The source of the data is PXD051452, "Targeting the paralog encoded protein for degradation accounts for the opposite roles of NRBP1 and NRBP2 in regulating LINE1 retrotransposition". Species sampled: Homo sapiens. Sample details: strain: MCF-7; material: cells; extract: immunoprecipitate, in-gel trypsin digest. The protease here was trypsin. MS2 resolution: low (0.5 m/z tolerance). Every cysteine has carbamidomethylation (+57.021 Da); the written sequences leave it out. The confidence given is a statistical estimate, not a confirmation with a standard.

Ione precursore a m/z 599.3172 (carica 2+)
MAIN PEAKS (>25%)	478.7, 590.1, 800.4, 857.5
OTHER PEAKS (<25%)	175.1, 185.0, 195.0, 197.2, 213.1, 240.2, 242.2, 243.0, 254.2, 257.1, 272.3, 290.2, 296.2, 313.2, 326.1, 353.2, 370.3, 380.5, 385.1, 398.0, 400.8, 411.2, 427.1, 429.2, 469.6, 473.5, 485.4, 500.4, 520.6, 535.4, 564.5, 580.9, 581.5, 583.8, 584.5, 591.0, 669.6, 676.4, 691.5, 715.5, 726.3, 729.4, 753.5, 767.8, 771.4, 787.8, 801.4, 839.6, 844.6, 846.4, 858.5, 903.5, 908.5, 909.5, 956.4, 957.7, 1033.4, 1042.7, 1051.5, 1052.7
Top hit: AGLVGPEFHE(me)K, 90%
Elemental formula: C55H84N14O16; Monoisotopic mass: 1196.6190 Da; Mass error: +0.7 ppm; Organism: Homo sapiens; Measured neutral mass: 1196.620 Da
What each peak is: 857.5 y7, 800.4 y6, 590.1 prec-18^2, 478.7 y8^2, 858.5 y7+i, 801.4 y6+i, 535.4 y9^2, 400.8 y6^2, 313.2 a4, 370.3 a5, 429.2 y7^2, 242.2 b3, 908.5 b9, 956.4 y8, 1051.5 b10, 290.2 y2, 427.1 y3, 771.4 b8, 1052.7 b10+i, 909.5 b9+i, 272.3 y2-18, 753.5 b8-18